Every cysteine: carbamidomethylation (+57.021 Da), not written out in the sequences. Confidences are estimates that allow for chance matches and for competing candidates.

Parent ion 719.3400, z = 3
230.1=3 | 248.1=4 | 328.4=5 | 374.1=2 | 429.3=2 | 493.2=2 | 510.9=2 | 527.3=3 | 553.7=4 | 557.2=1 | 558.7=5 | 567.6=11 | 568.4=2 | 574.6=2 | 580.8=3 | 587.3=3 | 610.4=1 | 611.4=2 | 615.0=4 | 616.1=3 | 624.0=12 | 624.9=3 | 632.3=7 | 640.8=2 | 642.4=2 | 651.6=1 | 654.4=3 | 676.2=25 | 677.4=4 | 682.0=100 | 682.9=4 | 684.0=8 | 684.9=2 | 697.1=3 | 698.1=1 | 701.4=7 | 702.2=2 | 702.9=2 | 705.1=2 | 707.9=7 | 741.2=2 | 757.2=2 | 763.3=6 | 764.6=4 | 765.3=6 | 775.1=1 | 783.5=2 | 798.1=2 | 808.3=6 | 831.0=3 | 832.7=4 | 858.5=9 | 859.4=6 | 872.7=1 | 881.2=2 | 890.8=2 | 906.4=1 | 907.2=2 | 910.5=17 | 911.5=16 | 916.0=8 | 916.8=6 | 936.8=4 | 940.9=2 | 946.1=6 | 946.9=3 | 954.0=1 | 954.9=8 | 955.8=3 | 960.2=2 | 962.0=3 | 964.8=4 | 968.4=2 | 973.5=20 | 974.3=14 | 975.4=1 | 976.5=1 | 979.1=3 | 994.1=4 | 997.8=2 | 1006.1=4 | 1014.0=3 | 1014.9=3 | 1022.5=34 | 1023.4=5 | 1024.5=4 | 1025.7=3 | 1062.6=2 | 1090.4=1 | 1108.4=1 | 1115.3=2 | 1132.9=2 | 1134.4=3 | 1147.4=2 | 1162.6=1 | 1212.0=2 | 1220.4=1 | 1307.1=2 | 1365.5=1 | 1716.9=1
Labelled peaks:
- 230.1: y2-H2O
- 248.1: y2
- 567.6: b10++
- 580.8: y10++
- 624.0: b11++
- 654.4: y11++
- 676.2: y6
- 763.3: y7
- 858.5: y15++
- 910.5: y8
- 916.0: y16++
- 954.9: b17++
- 973.5: y17++
Hits:
  LPDDTSYGFHLFSPTTETK: high, 99%
Formula: C98H142N22O33; Theoretical neutral mass: 2155.0110 Da; Matched intensity: 24%; Observed mass: 2154.998 Da; Order not shown by the fragments: L1-P2, T5-G8, P14-E17, T18-K19

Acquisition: Sample from Oryza sativa. Conditions of this sample: material: undifferentiated cultured cells; extract: tryptic digest; fraction: IEF fraction 1. The enzyme used for digestion was trypsin. Source instrument: LTQ Orbitrap. Fragment masses are of low resolution, good to about 0.5 m/z.